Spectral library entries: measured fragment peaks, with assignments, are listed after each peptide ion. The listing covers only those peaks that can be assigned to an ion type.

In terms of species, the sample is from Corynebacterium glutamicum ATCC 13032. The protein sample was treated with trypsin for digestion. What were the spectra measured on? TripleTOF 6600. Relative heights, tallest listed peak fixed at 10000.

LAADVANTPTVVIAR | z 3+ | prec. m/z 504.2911
<peaks>
755.48(10000) = y7
458.31(6338) = y4
557.38(6333) = y5
658.42(6196) = y6
157.14(6084) = a2
175.12(5972) = y1
258.11(5498) = internal AAD
185.13(5342) = b2
286.14(3684) = internal ADV
737.47(3086) = y7-H2O
298.18(3000) = internal PTV
359.24(2964) = y3
397.25(2686) = internal PTVV
280.17(2649) = internal PTV-H2O
229.13(2595) = y2-NH3
246.16(2512) = y2
171.11(2454) = internal VA
256.17(1908) = b3
1023.60(1902) = y10-H2O
201.12(1888) = internal TV
115.09(1721) = internal AA-CO
952.56(1641) = y9-H2O
143.08(1622) = internal AA
371.19(1541) = b4
187.07(1510) = internal AD
357.18(1425) = internal AADV
173.13(1293) = internal TV-CO
738.46(1118) = y7-NH3
970.57(1094) = y9
342.22(1019) = y3-NH3
213.16(876) = internal VI
541.31(867) = b6
</peaks>
Confidence: very high, 99%

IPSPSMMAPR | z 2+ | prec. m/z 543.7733
<peaks>
789.37(10000) = y7
692.32(8384) = y6
876.41(6748) = y8
605.29(4951) = y5
175.12(3567) = y1
474.25(3538) = y4
255.14(3506) = y2-NH3
973.44(3030) = y9
858.39(945) = y8-H2O
</peaks>
Confidence: very high, 99%

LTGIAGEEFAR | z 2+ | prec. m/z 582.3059
<peaks>
779.37(10000) = y7
949.48(5464) = y9
254.15(4495) = b3-H2O
197.13(3315) = b2-H2O
175.12(2900) = y1
187.15(2194) = a2
522.27(2014) = y4
143.12(1909) = internal GI-CO
187.07(1857) = internal GE
393.23(1772) = y3
171.11(1565) = internal GI
892.45(1423) = y8
387.15(1351) = internal AGEE
272.16(1266) = b3
120.08(1255) = Imm-F
215.14(1022) = b2
258.11(1013) = internal AGE
376.20(844) = y3-NH3
158.09(759) = y1-NH3
691.31(678) = y6-NH3
102.05(675) = Imm-E
219.11(675) = internal FA
651.31(613) = y5
1050.52(591) = y10
157.11(506) = y1-H2O
1032.51(411) = y10-H2O
463.19(361) = internal GEEF
761.36(338) = y7-H2O
</peaks>
Confidence: very high, 99%

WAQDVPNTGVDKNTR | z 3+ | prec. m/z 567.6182
<peaks>
159.09(10000) = Imm-W
1101.56(9390) = y10
518.30(8926) = y4
789.42(5151) = y7
633.33(4182) = y5
890.48(3550) = y8
158.10(3274) = y1-NH3
1004.52(3247) = y9
230.13(2888) = a2
987.48(2751) = y9-NH3
315.13(2517) = internal AQD
390.21(1892) = y3
175.12(1805) = y1
484.19(1729) = b4-NH3
732.40(1619) = y6
1084.55(1603) = y10-NH3
101.07(1097) = Imm-Q
369.16(1006) = b3-NH3
313.15(990) = internal PNT
373.19(917) = y3-NH3
395.21(903) = y7++
258.13(829) = b2
616.32(684) = y5-NH3
</peaks>
Confidence: very high, 99%